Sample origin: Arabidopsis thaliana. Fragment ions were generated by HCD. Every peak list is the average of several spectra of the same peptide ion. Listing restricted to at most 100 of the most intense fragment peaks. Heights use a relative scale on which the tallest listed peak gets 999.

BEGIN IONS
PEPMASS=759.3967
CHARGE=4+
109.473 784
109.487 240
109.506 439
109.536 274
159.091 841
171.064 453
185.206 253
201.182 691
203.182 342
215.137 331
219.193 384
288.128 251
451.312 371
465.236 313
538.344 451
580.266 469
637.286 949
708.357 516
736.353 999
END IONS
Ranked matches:
#1 (+304.21)-C(+57.02)DGVIGQLTEDWGETLFSALSK(+304.21) - 90%
PTMs: an iTRAQ 8-plex tag on the N-terminus, carbamidomethylation on C1 and an iTRAQ 8-plex tag on K22; Molecular formula: C120[13C]14H212N32[15N]2O43S; Monoisotopic mass: 3033.5579 Da; Protein's organism: Arabidopsis thaliana; Residues the ladder does not order: I5-L20
Fragment matches: 451.312: y1, 538.344: y2, 465.236: b1, 580.266: b2, 637.286: b3, 736.353: b4, 708.357: a4, 215.137: int. LT, 159.091: imm. W